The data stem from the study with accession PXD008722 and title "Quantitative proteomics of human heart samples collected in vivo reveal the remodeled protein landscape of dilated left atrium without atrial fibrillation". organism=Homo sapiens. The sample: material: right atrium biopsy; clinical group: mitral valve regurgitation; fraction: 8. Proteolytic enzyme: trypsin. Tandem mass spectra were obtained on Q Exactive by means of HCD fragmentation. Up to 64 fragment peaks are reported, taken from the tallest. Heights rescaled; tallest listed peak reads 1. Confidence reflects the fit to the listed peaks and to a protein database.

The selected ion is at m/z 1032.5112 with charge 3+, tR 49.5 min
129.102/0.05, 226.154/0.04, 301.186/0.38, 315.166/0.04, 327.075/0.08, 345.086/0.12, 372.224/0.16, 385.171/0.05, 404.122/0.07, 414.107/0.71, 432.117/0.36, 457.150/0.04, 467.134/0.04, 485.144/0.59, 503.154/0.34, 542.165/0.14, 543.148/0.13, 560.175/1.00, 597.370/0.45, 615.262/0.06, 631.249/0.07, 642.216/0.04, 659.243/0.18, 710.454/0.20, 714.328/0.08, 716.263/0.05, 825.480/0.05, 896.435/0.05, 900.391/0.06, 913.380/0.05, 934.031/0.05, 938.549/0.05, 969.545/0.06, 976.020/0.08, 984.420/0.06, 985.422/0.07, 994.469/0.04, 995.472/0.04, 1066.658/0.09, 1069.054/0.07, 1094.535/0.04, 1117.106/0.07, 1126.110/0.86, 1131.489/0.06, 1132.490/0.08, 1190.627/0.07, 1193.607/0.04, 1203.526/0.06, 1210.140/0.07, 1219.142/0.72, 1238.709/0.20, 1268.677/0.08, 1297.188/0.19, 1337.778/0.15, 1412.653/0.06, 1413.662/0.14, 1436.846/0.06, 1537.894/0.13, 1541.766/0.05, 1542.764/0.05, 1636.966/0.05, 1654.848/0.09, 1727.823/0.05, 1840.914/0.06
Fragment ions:
y3+ +PGK 301.186
y4+ +A 372.224
y6+ +PK 597.370
y7+ +I 710.454
y8+ +D 825.480
y10+ +KL 1066.658
y12+ +GD 1238.709
y13+ +V 1337.778
y14+ +V 1436.846
y15+ +T 1537.894
y16+ +V 1636.966
y18++ +TE 934.031
y19++ +A 969.545
y22++ +PSE 1126.110
y23++ +E 1190.627
y24++ +G 1219.142
y25++ +V 1268.677
y26++ +G 1297.188
b3+ +C[+39.9949]SN 345.086
b4+ +S 432.117
b5+ +A 503.154
b6+ +G 560.175
b7+ +V 659.243
b8+ +G 716.263
y1-H2O+ 129.102
y22-H2O++ 1117.106
y24-H2O++ 1210.140
b3-H2O+ 327.075
b4-H2O+ 414.107
b5-H2O+ 485.144
b6-H2O+ 542.165
b6-NH3+ 543.148
b7-NH3+ 642.216
a4+ 404.122
a7+ 631.249
internal PK 226.154
internal SAGV 315.166
internal PSEA 385.171
internal PSEATE 615.262
Peptide candidates:
#1 C[+39.9949]SNSAGVGEPSEATEVTVVGDKLDIPKAPGK 0.70
Observed mass: 3094.512 Da